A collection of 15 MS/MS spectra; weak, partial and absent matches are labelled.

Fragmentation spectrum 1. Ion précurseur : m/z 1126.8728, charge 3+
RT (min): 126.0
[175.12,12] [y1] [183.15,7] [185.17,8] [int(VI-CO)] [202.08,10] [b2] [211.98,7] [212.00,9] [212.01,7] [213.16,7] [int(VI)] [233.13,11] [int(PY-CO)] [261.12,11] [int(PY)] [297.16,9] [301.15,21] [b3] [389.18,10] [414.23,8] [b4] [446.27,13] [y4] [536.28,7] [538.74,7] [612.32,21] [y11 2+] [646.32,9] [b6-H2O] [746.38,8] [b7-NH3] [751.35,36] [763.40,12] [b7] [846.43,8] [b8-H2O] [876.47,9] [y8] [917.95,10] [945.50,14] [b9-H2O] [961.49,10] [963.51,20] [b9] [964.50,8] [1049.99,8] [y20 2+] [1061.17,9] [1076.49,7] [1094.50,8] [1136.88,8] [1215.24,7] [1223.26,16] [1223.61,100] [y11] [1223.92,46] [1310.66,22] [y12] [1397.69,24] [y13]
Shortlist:
1) SNVISYVTVNDSPDSDSSLSSPYSTDTLSALR as its M+1 isotope [0.85]
2) other [0.15]
Species: Homo sapiens; Order taken from the database: S1-N2, S5-V7, T8-V9, N10-S12, P13-L19, P22-S24, T25-L28, S29-L31

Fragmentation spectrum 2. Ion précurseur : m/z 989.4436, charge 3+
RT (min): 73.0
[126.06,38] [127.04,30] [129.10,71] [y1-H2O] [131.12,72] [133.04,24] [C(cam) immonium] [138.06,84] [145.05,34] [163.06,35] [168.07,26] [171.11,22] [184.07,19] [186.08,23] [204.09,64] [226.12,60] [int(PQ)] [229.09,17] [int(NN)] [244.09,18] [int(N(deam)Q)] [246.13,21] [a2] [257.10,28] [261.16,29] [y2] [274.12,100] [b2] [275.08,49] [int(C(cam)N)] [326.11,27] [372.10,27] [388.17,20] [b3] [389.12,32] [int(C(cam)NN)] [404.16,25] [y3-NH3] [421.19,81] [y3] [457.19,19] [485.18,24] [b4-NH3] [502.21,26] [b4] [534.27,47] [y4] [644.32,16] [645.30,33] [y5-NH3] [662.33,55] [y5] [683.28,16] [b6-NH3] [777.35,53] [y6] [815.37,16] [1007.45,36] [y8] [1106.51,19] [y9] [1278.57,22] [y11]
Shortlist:
1) LC(cam)NNPTPQFGGKDC(cam)VGDVTEN(deam)QIC(cam)NK [0.85]
2) other [0.15]
Species: Homo sapiens; Order taken from the database: L1-C2, P5-V15, G16-D17, T19-E20, N25-K26

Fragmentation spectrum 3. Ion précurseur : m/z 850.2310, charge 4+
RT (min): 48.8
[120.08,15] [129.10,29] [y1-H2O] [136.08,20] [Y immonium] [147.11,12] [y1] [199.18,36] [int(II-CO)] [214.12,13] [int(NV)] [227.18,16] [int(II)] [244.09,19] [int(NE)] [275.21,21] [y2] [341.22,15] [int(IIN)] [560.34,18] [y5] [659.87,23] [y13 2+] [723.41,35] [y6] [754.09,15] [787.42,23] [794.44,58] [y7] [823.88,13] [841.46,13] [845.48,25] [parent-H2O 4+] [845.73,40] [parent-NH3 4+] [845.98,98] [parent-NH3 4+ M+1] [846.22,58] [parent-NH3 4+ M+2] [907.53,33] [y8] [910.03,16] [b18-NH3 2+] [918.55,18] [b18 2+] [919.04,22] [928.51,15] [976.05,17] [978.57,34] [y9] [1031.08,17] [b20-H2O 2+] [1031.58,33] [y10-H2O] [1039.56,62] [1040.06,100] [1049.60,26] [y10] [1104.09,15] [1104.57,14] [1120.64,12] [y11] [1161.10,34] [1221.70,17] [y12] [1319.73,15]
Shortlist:
1) QATKDAGTIAGLNVLRIINEPTAAAIAYGLDKK as its M+1 isotope [0.75]
2) QATKDAGTIAGLNVLRIIN(deam)EPTAAAIAYGLDKK [0.05]
3) other [0.20]

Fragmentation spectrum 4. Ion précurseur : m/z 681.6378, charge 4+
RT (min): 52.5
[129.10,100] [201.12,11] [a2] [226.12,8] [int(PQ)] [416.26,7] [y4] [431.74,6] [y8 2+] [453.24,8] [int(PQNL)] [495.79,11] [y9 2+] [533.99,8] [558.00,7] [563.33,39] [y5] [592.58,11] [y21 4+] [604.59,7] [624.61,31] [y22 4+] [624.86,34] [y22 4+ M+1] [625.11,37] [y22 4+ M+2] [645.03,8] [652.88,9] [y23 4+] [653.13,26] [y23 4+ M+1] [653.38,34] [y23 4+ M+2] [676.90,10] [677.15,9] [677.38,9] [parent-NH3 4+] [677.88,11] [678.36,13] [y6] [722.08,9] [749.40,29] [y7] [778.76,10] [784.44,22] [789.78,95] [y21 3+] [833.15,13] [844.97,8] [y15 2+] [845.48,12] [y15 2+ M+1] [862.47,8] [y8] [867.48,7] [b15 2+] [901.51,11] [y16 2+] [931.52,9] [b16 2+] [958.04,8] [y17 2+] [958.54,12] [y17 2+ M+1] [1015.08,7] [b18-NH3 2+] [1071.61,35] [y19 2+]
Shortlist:
1) DLKPQNLLINERGELKLADFGLAR [0.90]
Order taken from the database: P4-Q5, N6-L7, N10-L15, G21-R24

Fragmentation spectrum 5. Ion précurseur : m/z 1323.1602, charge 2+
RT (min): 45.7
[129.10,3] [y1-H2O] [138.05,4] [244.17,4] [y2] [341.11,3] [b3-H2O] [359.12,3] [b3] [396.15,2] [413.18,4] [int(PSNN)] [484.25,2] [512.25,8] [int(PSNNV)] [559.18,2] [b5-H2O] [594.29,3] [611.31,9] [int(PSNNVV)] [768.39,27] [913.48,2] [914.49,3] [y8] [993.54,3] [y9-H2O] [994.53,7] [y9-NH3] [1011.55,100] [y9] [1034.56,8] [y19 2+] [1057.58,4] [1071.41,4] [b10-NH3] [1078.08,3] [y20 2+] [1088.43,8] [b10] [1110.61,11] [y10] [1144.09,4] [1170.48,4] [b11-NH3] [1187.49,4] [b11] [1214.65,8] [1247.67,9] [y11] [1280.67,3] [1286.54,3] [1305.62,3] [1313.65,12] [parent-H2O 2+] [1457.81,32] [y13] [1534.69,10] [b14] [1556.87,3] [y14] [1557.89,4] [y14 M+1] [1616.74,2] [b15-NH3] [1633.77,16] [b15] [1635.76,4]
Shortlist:
1) ENDMSPSNNVVPIHVPPTTENKPK as its M+1 isotope [0.90]
Species: Homo sapiens; Order taken from the database: E1-D3, P6-V10, P12-I13, P17-K22, P23-K24

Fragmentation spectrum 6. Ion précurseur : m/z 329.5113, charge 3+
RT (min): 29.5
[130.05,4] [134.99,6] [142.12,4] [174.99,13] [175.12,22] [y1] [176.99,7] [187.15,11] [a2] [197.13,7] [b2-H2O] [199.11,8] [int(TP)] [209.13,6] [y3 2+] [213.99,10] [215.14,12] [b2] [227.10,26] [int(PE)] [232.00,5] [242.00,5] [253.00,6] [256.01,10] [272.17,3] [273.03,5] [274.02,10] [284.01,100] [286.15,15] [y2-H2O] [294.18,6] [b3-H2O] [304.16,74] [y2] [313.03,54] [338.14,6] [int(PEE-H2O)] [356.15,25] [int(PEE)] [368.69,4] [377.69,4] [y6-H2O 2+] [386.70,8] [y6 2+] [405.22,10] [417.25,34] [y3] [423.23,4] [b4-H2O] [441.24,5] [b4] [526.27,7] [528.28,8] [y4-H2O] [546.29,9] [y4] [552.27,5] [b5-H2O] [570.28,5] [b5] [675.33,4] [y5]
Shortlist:
1) LTPEEIER [0.98]
Order taken from the database: L1-T2

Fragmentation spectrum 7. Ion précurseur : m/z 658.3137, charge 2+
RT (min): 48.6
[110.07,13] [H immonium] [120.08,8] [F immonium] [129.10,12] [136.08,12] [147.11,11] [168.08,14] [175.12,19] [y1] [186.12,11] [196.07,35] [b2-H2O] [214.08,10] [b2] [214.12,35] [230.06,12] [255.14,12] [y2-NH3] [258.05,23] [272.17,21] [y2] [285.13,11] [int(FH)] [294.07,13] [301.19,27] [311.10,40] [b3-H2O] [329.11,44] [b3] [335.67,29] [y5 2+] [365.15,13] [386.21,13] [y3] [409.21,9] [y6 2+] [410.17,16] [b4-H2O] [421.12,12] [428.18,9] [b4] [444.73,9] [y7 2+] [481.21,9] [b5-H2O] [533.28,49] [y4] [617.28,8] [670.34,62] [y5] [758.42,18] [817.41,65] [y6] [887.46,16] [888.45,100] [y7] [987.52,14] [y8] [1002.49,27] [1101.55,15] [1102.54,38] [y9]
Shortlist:
1) (ac)-GNDVAFHFNPR [0.99]
Species: Homo sapiens; Order taken from the database: G1-N2

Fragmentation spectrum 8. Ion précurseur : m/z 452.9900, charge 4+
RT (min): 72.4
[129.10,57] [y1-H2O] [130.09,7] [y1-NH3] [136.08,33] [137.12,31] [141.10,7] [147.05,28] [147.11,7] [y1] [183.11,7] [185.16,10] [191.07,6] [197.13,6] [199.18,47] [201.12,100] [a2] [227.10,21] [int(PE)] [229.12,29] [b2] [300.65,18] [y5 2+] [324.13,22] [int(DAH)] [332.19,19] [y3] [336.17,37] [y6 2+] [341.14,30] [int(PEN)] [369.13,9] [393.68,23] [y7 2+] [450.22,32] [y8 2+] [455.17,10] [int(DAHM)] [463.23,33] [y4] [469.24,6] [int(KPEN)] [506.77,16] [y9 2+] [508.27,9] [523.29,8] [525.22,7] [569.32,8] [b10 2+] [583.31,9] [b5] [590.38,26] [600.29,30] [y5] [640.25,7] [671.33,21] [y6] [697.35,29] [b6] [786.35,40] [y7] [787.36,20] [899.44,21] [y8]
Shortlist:
1) DLKPENVLLDAHMNAK as its M+1 isotope [0.90]
Order taken from the database: D1-L2, K3-E5, N14-A15

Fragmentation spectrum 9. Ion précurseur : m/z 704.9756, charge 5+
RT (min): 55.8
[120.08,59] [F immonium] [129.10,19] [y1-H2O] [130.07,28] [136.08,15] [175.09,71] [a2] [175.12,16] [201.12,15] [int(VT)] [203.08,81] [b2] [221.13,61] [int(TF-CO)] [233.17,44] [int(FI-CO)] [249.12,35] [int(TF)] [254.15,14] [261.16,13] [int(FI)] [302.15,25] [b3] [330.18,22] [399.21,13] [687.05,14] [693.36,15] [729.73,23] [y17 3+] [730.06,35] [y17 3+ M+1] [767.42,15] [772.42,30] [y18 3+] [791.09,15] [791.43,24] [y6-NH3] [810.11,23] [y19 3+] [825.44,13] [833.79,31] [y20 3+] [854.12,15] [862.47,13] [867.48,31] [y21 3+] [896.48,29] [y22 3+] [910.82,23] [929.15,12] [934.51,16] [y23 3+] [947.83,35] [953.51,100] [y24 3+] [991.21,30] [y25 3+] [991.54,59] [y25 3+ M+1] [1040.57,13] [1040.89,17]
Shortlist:
1) MAVTFIGNSTAIQELFKRISEQFTAMFRRK [0.90]
Species: Homo sapiens; Order taken from the database: M1-A2, T4-F5, E14-K30

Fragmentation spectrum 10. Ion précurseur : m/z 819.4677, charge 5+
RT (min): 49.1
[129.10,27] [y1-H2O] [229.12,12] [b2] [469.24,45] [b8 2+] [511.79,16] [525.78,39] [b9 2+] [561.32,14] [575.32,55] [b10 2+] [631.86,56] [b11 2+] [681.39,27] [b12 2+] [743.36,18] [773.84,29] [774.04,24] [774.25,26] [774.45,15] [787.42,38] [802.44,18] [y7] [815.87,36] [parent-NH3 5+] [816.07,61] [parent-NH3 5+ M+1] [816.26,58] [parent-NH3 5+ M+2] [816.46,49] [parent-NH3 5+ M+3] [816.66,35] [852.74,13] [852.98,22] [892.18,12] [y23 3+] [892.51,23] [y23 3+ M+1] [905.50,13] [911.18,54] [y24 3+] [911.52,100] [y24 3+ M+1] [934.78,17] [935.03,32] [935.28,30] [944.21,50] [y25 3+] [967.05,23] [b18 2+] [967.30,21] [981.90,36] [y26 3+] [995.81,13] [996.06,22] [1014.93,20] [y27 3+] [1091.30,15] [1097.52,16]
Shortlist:
1) LDKSQIHDIVLVGGSTRIPKIQKLLQDFFNGKELNK as its M+1 isotope [0.90]
Species: Homo sapiens; Order taken from the database: L1-D2, K3-D8, G14-I18, P19-F29, N30-K36

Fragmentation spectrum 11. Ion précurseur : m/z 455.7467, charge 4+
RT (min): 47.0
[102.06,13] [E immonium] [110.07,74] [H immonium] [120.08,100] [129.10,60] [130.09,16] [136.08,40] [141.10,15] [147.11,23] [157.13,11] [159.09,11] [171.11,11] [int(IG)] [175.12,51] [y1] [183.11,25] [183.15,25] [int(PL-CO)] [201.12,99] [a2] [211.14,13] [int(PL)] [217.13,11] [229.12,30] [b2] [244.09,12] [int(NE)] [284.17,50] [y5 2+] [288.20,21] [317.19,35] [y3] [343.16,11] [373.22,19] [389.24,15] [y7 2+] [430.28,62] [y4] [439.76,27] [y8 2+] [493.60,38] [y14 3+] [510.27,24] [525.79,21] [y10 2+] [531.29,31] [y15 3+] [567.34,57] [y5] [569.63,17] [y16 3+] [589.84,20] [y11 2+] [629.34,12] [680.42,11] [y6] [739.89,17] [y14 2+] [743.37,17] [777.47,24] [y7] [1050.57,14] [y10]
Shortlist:
1) LDIGNEKGDTPLHIAAR [0.99]
Species: Homo sapiens; Order taken from the database: G4-E6, G8-D9

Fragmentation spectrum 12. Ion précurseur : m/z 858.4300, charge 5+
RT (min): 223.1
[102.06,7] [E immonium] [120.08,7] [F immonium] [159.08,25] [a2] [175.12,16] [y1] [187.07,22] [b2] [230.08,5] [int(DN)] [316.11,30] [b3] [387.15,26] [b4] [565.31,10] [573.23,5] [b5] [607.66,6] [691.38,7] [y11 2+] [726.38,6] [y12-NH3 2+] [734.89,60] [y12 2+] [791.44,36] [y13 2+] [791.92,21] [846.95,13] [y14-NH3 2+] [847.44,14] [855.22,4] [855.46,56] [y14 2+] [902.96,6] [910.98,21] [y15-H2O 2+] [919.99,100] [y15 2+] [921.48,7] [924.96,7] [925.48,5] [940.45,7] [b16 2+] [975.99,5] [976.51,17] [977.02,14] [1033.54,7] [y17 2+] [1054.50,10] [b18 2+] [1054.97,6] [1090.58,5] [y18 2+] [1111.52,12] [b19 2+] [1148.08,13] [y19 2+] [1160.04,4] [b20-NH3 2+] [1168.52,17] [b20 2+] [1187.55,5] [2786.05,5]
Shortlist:
1) DAEAWFNEKSKELTTEIDNNIEQISSYKSEITELRR as its M+1 isotope [0.90]
Species: Homo sapiens; Order taken from the database: D1-A2, F6-E16, S26-R35

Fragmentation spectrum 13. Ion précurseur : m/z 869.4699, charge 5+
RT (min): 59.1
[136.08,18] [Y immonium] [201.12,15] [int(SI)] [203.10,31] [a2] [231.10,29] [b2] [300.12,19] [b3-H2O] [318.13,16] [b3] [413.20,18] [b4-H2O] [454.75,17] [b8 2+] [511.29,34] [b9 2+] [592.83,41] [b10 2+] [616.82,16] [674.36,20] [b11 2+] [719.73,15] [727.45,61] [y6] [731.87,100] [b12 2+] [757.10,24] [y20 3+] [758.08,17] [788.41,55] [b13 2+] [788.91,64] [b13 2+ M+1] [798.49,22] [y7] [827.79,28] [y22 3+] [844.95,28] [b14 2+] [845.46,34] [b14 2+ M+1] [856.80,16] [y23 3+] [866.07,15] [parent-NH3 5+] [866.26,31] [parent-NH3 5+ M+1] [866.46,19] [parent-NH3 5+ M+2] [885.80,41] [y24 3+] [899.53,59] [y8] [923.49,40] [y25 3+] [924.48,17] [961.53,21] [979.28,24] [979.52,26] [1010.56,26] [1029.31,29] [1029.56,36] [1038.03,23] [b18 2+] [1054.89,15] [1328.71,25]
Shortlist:
1) TESIIHRALYYDLISSPDIHGTYKELLDTVTAPQKNLK [0.90]
Species: Homo sapiens; Order taken from the database: T1-E2, I4-A8, P17-D18, I19-V30, P33-K38

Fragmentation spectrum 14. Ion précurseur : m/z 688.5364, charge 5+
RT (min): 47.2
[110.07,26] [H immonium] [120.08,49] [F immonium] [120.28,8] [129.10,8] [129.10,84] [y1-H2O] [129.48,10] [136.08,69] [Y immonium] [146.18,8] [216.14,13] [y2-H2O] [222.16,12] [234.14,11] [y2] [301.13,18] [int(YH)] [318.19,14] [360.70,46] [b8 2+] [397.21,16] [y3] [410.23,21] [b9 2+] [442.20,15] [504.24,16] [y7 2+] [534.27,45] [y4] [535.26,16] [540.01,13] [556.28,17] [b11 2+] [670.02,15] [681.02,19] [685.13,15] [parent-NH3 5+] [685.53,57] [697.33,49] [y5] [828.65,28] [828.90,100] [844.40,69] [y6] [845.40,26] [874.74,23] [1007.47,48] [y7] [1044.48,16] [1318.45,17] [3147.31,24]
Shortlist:
1) KPGVSGHGVYELKDESLKDFNMYFYHYSK [0.90]
Species: Homo sapiens; Order taken from the database: K1-G8, Y10-E11, L12-M22, S28-K29

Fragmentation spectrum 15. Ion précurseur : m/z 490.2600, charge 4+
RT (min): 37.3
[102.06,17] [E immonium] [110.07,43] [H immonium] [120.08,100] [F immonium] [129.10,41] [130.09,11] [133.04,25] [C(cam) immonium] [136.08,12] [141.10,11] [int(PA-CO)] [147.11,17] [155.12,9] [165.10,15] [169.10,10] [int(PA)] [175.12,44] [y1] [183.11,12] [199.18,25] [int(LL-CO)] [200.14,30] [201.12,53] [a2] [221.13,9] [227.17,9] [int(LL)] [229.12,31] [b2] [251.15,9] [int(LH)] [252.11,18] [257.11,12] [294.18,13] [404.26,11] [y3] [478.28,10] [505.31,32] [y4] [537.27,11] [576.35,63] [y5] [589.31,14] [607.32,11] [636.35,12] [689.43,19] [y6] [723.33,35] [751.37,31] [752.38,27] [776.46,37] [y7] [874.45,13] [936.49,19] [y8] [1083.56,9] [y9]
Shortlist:
1) VELLHN(deam)PAFC(cam)SLATTKR [0.98]
Species: Homo sapiens; Order taken from the database: V1-E2, L3-A8, T15-K16

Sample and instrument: The origin of the sample is Homo sapiens. The protease here was trypsin. The fragmentation method was HCD.